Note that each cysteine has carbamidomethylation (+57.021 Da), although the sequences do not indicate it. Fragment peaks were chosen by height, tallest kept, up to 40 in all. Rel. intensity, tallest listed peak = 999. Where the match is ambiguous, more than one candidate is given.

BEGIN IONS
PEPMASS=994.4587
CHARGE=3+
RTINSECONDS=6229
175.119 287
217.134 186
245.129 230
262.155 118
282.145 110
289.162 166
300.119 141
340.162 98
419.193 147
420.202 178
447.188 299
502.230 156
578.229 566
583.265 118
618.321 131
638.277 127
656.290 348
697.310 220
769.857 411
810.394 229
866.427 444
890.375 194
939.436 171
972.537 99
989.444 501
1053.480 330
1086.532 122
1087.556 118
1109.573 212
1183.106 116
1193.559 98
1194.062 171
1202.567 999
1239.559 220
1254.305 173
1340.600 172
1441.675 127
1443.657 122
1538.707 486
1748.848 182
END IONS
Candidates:
* SDPFMPPSASSEPLPTTWNELNYMGGR	0.99
Elemental formula: C131H193N33O43S2
Error: +5.7 ppm
Intensity explained: 67%
Backbone bonds with an ion: 15 of 26
Fragment matches: {"y1": 175.119, "int PF-CO": 217.134, "int PF": 245.129, "int PPS": 282.145, "y3": 289.162, "b3": 300.119, "a4": 419.193, "y4": 420.202, "b4": 447.188, "b5": 578.229, "y5": 583.265, "y6": 697.310, "y13^2": 769.857, "y7": 810.394, "y8": 939.436, "y9": 1053.480, "y22-H2O^2": 1193.559, "y22-NH3^2": 1194.062, "y22^2": 1202.567, "y10": 1239.559, "y11": 1340.600, "b14": 1443.657, "y13": 1538.707, "y15": 1748.848}

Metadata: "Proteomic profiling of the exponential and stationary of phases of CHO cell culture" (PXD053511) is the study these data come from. Organism of origin: Cricetulus griseus. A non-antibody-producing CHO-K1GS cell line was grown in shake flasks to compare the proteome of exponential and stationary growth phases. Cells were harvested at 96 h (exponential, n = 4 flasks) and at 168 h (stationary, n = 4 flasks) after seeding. Sample details: strain: CHO-K1GS (non-antibody producing); material: cell pellet; medium: CD FortiCHO with 4 mM L-glutamine; treatment: cycloheximide before harvest; dose: 100 µg/ml for 5 min; time: 96 h (exponential phase). Protein digestion was performed with trypsin. Mass spectrometer Orbitrap Eclipse, fragmentation HCD.